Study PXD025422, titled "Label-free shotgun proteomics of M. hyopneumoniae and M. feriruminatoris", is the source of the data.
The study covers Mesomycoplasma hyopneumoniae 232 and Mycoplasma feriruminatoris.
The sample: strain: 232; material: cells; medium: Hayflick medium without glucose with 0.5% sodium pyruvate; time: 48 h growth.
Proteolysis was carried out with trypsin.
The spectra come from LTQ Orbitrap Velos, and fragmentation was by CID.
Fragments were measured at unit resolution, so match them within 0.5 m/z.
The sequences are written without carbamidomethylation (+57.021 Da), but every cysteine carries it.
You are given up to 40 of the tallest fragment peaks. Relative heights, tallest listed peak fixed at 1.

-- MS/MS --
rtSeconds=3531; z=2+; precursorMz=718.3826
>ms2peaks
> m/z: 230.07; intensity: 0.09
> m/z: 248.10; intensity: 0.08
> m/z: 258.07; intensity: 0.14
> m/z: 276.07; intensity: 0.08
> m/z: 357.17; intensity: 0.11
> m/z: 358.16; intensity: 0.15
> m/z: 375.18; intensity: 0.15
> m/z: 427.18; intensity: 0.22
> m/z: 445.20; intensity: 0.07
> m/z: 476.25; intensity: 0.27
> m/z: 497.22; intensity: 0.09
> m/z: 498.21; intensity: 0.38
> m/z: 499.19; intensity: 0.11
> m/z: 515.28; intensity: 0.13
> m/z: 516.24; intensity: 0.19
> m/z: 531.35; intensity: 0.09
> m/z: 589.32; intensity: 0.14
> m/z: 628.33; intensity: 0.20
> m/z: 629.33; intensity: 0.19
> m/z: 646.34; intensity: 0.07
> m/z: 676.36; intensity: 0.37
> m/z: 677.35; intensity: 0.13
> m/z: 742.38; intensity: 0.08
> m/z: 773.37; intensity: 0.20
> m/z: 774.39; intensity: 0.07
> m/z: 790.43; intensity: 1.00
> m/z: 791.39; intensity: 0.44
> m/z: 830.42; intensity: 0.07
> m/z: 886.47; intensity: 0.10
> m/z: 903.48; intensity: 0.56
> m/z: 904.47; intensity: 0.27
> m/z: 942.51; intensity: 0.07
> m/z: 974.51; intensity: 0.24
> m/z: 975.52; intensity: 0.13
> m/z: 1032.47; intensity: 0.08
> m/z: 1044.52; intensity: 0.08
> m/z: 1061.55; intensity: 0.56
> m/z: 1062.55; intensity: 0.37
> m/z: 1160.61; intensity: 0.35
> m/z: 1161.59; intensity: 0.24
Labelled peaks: y7 = 790.43; y10 = 1061.55; y8 = 903.48; y7 M+1 = 791.39; y6 = 676.36; y10 M+1 = 1062.55; y11 = 1160.61; y8 M+1 = 904.47; y4 = 476.25; y11 M+1 = 1161.59; y9 = 974.51; b6-H2O = 628.33; y7-NH3 = 773.37; b5-NH3 = 516.24; b3-NH3 = 358.16; b3 = 375.18; b2-H2O = 258.07; y5 = 589.32; y9 M+1 = 975.52; y6 M+1 = 677.35; b5-H2O = 515.28; b3-H2O = 357.17; y8-NH3 = 886.47; y2-H2O = 230.07; y10++ = 531.35; b2 = 276.07; y10-NH3 = 1044.52; b7-H2O = 742.38; b8-NH3 = 830.42; y7-NH3 M+1 = 774.39; b9-H2O = 942.51; b6 = 646.34; b4-NH3 = 445.20
Best candidate: QFVSAINSINNTK (confidence 99%)
Modified residues: none
Calculated monoisotopic mass: 1434.7467 Da
Matched intensity: 86%
Cleavages seen: 8 of 12
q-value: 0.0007
From protein: P110 membrane protein (p110, Q600G1)
Organism: Mesomycoplasma hyopneumoniae
Neutral mass: 1434.751 Da